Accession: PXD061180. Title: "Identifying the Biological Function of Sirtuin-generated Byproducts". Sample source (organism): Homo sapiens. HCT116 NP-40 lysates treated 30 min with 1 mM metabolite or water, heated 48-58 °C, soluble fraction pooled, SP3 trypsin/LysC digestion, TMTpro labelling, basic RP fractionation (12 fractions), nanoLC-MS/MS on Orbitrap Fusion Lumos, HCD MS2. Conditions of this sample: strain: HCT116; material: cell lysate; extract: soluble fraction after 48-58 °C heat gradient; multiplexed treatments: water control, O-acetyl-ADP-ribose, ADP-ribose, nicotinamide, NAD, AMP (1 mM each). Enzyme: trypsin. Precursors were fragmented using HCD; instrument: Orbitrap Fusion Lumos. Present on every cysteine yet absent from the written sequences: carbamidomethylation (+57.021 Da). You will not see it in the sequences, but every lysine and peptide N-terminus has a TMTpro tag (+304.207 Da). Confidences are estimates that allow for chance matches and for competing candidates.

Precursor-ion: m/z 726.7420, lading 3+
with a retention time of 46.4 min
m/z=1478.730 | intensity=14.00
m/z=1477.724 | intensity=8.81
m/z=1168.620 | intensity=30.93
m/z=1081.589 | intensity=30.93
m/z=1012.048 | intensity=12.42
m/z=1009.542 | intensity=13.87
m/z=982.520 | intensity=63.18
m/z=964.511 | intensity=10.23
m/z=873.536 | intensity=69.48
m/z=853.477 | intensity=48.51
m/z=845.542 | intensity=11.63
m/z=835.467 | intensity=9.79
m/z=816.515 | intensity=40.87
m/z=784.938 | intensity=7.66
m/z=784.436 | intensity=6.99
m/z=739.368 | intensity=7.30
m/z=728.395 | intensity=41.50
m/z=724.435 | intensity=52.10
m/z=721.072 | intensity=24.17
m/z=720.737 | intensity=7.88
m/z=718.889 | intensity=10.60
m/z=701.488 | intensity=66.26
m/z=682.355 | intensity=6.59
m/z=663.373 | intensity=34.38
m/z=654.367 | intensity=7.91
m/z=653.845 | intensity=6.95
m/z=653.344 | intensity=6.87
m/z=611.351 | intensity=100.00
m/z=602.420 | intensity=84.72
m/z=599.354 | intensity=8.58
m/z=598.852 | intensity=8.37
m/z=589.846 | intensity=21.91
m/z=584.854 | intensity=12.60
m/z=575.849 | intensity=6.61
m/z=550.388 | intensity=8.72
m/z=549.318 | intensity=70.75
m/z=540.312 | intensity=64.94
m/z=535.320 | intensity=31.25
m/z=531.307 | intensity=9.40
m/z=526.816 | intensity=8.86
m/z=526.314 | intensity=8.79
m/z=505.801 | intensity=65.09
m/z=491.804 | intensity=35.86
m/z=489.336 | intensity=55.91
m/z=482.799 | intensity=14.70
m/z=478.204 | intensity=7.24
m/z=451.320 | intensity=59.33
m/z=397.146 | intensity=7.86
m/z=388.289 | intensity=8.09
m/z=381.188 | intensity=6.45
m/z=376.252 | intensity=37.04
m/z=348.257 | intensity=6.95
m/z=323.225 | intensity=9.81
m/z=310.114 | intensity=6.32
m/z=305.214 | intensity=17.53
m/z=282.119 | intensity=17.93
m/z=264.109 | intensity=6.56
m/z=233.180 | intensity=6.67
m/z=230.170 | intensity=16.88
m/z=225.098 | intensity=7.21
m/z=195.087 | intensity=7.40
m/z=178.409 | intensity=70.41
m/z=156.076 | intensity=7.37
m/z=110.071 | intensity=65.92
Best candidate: AIIVDGHSVEELCK, probability 0.99
Elemental formula: C83[13C]14H162N20[15N]4O29S
Monoisotopic mass: 2177.2011 Da
Species: Homo sapiens
Neutral mass: 2177.204 Da
Cleavage: one end was not made by the enzyme
Order not shown by the fragments: none
Ion assignments:
ion	m/z
y2	611.351
b3	602.420
b8(2+)	549.318
b6	873.536
b4	701.488
imm H	110.071
b7(2+)	505.801
b8-H2O(2+)	540.312
y5	982.520
y1	451.320
b2	489.336
y3	724.435
y4	853.477
b5	816.515
b1	376.252
b10(2+)	663.373
y6	1081.589
y7	1168.620
parent-NH3(3+)	721.072
b9-H2O(2+)	589.846
int GHS	282.119
intact tag	305.214
y10+i	1478.730
a6	845.542
b11-H2O(2+)	718.889
y5-H2O	964.511
y4-H2O	835.467
y10	1477.724
b9(2+)+i	599.354
b9(2+)	598.852
b10-H2O(2+)	654.367
parent-H2O(3+)	720.737
int DGHS	397.146
b12(2+)+i	784.938
int GH	195.087
y10(2+)	739.368
int HS	225.098
b12(2+)	784.436
a1	348.257
y8(2+)+i	653.845
y8(2+)	653.344
int GHS-H2O	264.109
int GHSV	381.188
int DGH	310.114